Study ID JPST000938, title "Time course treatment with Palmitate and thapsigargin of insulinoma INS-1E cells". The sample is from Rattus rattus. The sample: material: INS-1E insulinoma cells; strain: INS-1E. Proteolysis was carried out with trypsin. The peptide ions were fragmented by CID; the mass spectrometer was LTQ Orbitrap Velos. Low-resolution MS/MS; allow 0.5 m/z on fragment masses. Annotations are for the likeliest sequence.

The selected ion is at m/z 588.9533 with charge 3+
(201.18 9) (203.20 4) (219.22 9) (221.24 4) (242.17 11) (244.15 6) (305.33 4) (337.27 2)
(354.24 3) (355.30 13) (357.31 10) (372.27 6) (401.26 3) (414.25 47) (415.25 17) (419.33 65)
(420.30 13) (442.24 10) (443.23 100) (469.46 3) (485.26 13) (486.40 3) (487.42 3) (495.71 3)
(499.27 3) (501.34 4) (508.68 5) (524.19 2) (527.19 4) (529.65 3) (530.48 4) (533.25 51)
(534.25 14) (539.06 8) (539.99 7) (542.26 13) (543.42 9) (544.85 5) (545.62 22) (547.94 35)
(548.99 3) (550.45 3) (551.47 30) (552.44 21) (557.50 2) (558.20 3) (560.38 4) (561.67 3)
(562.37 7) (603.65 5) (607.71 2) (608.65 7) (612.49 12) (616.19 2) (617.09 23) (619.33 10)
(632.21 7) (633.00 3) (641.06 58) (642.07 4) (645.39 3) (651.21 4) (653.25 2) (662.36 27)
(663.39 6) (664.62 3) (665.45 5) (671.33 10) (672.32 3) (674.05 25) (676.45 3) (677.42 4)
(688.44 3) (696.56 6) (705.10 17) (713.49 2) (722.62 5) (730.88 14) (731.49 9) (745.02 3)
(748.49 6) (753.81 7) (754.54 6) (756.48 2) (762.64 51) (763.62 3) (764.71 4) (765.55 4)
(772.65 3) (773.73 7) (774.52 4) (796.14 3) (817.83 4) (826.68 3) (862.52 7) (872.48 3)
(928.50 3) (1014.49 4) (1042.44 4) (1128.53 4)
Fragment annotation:
* 419.33 = y3 +PM[+15.9949]R
* 533.25 = y4 +N
* 662.36 = y5 +E
* 547.94 = y6^2 +K[+304.2054]
* 612.49 = y7^2 +E
* 641.06 = y8^2 +G
* 705.10 = y9^2 +Q
* 762.64 = y10^2 +D
* 551.47 = y11^3 +Q
* 242.17 = b2 +[+42.0106]-AQ
* 357.31 = b3 +D
* 485.26 = b4 +Q
* 542.26 = b5 +G
* 671.33 = b6 +E
* 617.09 = b8^2 +K[+304.2054]E
* 674.05 = b9^2 +N
* 401.26 = y3-H2O
* 420.30 = y3 isotope
* 486.40 = b4 isotope
* 534.25 = y4 isotope
* 663.39 = y5 isotope
* 672.32 = b6 isotope
Match: [+42.0106]-AQDQGEK[+304.2054]ENPM[+15.9949]R, 99%
Mods: acetylation on the N-terminus, an iTRAQ 8-plex tag on K7 and oxidation on M11
Calculated mass: 1763.8415 Da
Precursor mass error: -2.0 ppm
Cleavages seen: 9 of 11
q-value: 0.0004
Residues whose order the peaks leave open: P10-R12